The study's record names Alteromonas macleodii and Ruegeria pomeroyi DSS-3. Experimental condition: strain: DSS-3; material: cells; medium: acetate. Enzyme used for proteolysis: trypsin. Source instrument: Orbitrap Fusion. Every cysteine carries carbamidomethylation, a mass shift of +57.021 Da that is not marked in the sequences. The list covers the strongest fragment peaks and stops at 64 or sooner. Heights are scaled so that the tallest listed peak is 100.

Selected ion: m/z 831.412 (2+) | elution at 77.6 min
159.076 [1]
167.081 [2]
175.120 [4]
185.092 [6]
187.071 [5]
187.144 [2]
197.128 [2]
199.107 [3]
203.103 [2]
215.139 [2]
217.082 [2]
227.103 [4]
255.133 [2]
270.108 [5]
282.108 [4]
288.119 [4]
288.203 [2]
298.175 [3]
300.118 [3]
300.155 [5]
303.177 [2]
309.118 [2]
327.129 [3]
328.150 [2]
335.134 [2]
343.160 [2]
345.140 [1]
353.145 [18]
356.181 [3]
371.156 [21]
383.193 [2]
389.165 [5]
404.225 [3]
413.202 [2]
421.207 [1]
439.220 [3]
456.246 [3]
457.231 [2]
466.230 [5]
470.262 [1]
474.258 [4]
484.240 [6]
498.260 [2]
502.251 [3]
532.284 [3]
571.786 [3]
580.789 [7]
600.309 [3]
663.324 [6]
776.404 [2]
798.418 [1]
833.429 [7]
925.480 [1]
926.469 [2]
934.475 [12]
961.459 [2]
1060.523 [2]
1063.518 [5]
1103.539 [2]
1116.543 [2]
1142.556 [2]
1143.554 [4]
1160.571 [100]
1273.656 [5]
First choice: ADTTLPETGLMQTQR (0.99)
PTMs: none; Explained intensity: 73%; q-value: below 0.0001; From protein: Glycosyltransferase (SPO3512, Q5LMQ1); Organism: Ruegeria pomeroyi
Annotation:
mz,ion
175.120,y1
303.177,y2
404.225,y3
532.284,y4
663.324,y5
776.404,y6
833.429,y7
934.475,y8
1063.518,y9
1160.571,y10
580.789,y10^2
1273.656,y11
187.071,b2
288.119,b3
389.165,b4
502.251,b5
1142.556,y10-H2O
1143.554,y10-NH3
571.786,y10-H2O^2
270.108,b3-H2O
371.156,b4-H2O
484.240,b5-H2O
159.076,a2
474.258,a5
185.092,int TT-H2O
187.144,int TL-CO
197.128,int TL-H2O
199.107,int PE-CO
203.103,int TT
215.139,int TL
217.082,int DT
227.103,int PE
328.150,int PET